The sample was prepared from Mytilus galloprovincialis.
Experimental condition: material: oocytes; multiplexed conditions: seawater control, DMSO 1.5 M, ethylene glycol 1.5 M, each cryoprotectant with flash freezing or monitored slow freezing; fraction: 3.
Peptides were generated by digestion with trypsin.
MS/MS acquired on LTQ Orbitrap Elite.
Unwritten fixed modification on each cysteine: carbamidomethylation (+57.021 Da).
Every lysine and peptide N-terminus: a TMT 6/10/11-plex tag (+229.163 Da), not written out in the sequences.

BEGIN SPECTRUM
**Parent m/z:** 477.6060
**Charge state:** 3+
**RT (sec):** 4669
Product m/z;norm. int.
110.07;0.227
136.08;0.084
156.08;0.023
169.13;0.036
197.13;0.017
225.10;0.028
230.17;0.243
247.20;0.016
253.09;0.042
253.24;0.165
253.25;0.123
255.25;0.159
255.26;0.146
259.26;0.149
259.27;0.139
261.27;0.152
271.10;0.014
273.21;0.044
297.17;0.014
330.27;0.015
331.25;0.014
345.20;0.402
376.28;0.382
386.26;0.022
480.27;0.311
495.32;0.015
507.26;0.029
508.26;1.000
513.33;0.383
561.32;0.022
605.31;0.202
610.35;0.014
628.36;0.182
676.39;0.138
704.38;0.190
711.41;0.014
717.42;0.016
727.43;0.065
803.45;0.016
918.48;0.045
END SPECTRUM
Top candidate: DYPVVDHK - 0.99
Chemical formula: C60[13C]8H105N13[15N]2O18
Mass error: -0.7 ppm
Intensity explained: 76%
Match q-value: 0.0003
Protein's organism: Mytilus galloprovincialis
Peak annotations: 110.07 immonium H, 136.08 immonium Y, 169.13 int. PV-28, 197.13 int. PV, 225.10 int. DH-28, 230.17 tag ion, 253.09 int. DH, 345.20 b1, 376.28 y1, 480.27 a2, 495.32 y2-18, 508.26 b2, 513.33 y2, 605.31 b3, 610.35 y3-18, 628.36 y3, 676.39 a4, 704.38 b4, 727.43 y4, 803.45 b5, 918.48 b6